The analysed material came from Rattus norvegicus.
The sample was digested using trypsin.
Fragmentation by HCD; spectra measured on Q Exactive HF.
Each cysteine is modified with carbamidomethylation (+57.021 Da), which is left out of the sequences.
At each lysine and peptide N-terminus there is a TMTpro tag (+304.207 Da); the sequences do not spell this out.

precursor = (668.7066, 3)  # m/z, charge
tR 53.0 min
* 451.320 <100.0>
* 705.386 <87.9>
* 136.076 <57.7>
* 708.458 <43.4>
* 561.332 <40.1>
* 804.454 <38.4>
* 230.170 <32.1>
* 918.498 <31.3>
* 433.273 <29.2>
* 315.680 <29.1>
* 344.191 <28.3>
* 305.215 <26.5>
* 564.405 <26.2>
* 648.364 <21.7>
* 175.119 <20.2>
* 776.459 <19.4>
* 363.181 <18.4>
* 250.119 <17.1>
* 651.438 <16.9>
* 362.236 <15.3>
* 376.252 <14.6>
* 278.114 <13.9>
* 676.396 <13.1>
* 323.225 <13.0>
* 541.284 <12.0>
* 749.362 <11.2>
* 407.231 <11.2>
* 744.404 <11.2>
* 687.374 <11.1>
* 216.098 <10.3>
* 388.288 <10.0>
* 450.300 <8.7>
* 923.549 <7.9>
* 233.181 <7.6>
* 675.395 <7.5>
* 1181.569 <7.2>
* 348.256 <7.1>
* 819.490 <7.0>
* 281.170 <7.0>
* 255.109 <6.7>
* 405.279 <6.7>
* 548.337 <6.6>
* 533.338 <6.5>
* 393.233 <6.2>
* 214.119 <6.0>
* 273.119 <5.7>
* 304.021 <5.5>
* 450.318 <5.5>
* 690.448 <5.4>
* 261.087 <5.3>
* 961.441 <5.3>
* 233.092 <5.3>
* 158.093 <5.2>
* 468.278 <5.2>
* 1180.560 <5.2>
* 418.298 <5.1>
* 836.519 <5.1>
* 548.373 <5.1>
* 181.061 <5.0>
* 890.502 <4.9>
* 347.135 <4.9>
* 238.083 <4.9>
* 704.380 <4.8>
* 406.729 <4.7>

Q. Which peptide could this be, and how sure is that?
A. GAQSGVNYSQGSLK (confidence 0.99)

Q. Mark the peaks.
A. 136.076 -> Y immonium, 214.119 -> int. VN, 216.098 -> int. QS, 250.119 -> int. NY-CO, 255.109 -> int. QSG-H2O, 273.119 -> int. QSG, 278.114 -> int. NY, 305.215 -> cleaved tag, 362.236 -> b1, 405.279 -> a2, 433.273 -> b2, 451.320 -> y1, 533.338 -> a3, 561.332 -> b3, 564.405 -> y2, 648.364 -> b4, 651.438 -> y3, 687.374 -> b5-H2O, 690.448 -> y4-H2O, 705.386 -> b5, 708.458 -> y4, 776.459 -> a6, 804.454 -> b6, 819.490 -> y5-NH3, 836.519 -> y5, 890.502 -> a7, 918.498 -> b7, 923.549 -> y6